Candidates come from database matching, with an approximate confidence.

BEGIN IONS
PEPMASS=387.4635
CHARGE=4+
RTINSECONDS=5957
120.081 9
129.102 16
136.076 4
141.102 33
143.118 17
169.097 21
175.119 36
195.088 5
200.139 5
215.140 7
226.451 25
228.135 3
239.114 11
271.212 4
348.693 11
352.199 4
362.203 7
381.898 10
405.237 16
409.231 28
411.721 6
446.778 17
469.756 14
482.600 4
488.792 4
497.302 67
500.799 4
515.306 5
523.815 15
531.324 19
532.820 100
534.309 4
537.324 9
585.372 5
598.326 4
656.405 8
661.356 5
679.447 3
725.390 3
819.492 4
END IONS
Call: THLEKEITTYRR
How sure: near certain
Modifications: none
Mass error: -0.9 ppm
Intensity explained: 19%
Backbone bonds with an ion: 7 of 11
Protein: Keratin, type I cytoskeletal 23 (KRT23, Q9C075)
Protein positions: 362-373
Order taken from the database: E4-K5, T8-R11
What each peak is: 136.076: Y immonium, 175.119: y1, 239.114: b2, 348.693: y5^2+, 352.199: b3, 362.203: y11^4+, 405.237: y6^2+, 469.756: y7^2+, 482.600: y11^3+, 598.326: y9^2+

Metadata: The sample material stems from Homo sapiens. Sample conditions: material: decellularized placental extracellular matrix. The digest was prepared with trypsin. The experiment used Orbitrap Exploris 480 as its mass spectrometer.